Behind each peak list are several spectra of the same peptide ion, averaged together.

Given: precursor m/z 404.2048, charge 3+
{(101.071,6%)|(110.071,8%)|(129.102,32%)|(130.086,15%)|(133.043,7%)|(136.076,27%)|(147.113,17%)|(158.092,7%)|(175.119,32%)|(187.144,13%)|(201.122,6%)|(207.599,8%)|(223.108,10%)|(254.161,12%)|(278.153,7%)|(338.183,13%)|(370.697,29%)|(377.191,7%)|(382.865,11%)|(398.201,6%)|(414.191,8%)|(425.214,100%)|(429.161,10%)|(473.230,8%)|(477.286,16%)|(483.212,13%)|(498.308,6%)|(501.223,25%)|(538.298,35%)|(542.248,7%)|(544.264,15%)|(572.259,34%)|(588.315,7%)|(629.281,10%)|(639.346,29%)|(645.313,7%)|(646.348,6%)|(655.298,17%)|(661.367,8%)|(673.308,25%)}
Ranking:
* RPC[Carbamidomethyl]SATISYR: 99%
Molecular formula: C50H83N17O16S; Matched intensity: 66%
Interpreted peaks:
{(101.071,6%) "n/a"|(110.071,8%) "n/a"|(129.102,32%) "n/a"|(130.086,15%) "n/a"|(133.043,7%) "imm. C(cam)"|(136.076,27%) "imm. Y"|(147.113,17%) "n/a"|(158.092,7%) "y1-NH3+"|(175.119,32%) "y1+"|(187.144,13%) "n/a"|(201.122,6%) "int(IS)"|(207.599,8%) "b3++"|(223.108,10%) "n/a"|(254.161,12%) "b2+"|(278.153,7%) "n/a"|(338.183,13%) "y2+"|(370.697,29%) "n/a"|(377.191,7%) "n/a"|(382.865,11%) "n/a"|(398.201,6%) "prec-H2O+++"|(414.191,8%) "b3+"|(425.214,100%) "y3+"|(429.161,10%) "n/a"|(473.230,8%) "a4+"|(477.286,16%) "n/a"|(483.212,13%) "b4-H2O+"|(498.308,6%) "n/a"|(501.223,25%) "b4+"|(538.298,35%) "y4+"|(542.248,7%) "n/a"|(544.264,15%) "a5+"|(572.259,34%) "b5+"|(588.315,7%) "n/a"|(629.281,10%) "n/a"|(639.346,29%) "y5+"|(645.313,7%) "a6+"|(646.348,6%) "n/a"|(655.298,17%) "b6-H2O+"|(661.367,8%) "n/a"|(673.308,25%) "b6+"}

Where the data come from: The sample derives from Escherichia coli. Acquired with HCD fragmentation.